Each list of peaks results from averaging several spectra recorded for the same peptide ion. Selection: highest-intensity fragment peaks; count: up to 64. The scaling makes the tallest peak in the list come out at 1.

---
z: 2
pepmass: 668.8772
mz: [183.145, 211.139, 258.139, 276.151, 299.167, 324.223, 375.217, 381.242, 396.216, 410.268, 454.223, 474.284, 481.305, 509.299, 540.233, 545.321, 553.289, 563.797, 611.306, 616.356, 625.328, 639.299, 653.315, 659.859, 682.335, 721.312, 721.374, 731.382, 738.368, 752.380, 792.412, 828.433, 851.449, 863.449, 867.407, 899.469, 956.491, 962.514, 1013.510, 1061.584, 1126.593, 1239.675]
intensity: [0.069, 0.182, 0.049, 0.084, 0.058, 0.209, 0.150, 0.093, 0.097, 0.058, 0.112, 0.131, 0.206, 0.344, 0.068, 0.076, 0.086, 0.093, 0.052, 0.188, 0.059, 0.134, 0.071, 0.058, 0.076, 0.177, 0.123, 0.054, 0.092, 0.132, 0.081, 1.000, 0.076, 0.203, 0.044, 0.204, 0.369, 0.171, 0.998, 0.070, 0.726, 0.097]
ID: PLLGGAPDAAVVEK, secure, 99%
Modifications: none; Formula: C60H101N15O19; Theoretical neutral mass: 1335.7398 Da; Cleavages seen: 12 of 13; Organism: Zea mays; Order not fixed by the main ion series: E13-K14
Assignments: 828.433 -> y8, 1013.510 -> y11, 1126.593 -> y12, 956.491 -> y10, 509.299 -> b6, 324.223 -> b3, 481.305 -> a6, 899.469 -> y9, 863.449 -> b10, 616.356 -> y6, 211.139 -> b2, 962.514 -> b11, 375.217 -> y3, 474.284 -> y4, 721.374 -> b8, 454.223 -> int. PDAAV, 1239.675 -> y13, 563.797 -> y12²⁺, 381.242 -> b4, 553.289 -> int. PDAAVV, 276.151 -> y2, 792.412 -> b9, 545.321 -> y5, 1061.584 -> b12, 183.145 -> a2, 299.167 -> int. LGGA, 659.859 -> prec-H2O²⁺, 731.382 -> y7, 258.139 -> y2-H2O

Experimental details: The material is from Zea mays. Fragmentation was done with CID.